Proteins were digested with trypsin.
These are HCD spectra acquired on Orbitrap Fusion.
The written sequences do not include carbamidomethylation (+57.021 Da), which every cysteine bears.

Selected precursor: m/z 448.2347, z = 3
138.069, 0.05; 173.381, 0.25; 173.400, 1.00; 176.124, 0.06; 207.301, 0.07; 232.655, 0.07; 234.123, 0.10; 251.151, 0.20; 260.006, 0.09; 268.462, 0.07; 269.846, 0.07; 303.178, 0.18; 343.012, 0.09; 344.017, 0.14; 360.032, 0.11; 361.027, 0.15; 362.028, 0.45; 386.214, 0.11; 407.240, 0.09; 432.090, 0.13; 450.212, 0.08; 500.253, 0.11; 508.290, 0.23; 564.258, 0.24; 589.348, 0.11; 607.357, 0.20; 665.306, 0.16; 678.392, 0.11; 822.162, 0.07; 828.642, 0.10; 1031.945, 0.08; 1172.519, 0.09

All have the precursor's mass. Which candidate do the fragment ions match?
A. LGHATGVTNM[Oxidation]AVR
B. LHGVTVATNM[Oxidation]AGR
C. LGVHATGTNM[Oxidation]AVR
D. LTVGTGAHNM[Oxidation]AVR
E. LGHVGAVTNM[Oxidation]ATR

B, that is, LHGVTVATNM[Oxidation]AGR. b and y ions matched: 0 for A, 9 for B, 1 for C, 0 for D and 1 for E.

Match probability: 99%
Peak identities:
y3: 303.178
y4: 450.212
y5: 564.258
y6: 665.306
b2: 251.151
b4: 407.240
b5: 508.290
b6: 607.357
b7: 678.392
y4-CH4SO: 386.214
b6-H2O: 589.348